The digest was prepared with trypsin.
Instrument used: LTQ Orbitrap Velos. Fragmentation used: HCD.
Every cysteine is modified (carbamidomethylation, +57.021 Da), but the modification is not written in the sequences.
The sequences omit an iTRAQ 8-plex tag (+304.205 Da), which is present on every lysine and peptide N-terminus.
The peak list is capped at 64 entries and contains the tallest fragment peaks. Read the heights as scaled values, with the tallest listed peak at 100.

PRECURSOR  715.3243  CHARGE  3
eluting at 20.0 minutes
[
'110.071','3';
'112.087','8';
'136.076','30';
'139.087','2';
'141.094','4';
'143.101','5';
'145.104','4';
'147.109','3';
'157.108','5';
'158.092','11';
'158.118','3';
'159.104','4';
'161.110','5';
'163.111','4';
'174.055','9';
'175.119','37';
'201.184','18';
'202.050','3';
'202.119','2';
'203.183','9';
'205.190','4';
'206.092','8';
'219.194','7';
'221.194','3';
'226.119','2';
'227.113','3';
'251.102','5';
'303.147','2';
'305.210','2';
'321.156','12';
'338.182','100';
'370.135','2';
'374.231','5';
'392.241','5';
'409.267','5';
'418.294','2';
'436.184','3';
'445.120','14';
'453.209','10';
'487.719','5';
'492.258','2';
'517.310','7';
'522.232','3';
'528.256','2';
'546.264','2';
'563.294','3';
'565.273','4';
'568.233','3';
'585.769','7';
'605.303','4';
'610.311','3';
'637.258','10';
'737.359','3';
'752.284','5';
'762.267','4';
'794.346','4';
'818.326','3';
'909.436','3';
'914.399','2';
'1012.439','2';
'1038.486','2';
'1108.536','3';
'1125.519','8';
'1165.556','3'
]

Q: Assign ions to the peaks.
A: 112.09 is imm. R-17; 136.08 is imm. Y; 157.11 is y1-18; 158.09 is y1-17; 175.12 is y1; 251.10 is internal YS; 305.21 is intact tag; 321.16 is y2-17; 338.18 is y2; 392.24 is b1; 436.18 is y3-17; 453.21 is y3; 487.72 is y7^2; 522.23 is internal DYSR; 528.26 is b6^2; 568.23 is y4; 585.77 is b7^2; 610.31 is b2; 794.35 is y6-17; 1038.49 is b6-17

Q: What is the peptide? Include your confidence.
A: SW[+31.9898]SSRDDYSRDDYR, high

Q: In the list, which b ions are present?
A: b1, b2, b6 and b7.

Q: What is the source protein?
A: Eukaryotic translation initiation factor 4B (Eif4b, Q5RKG9, Rattus norvegicus), residues 309 to 322.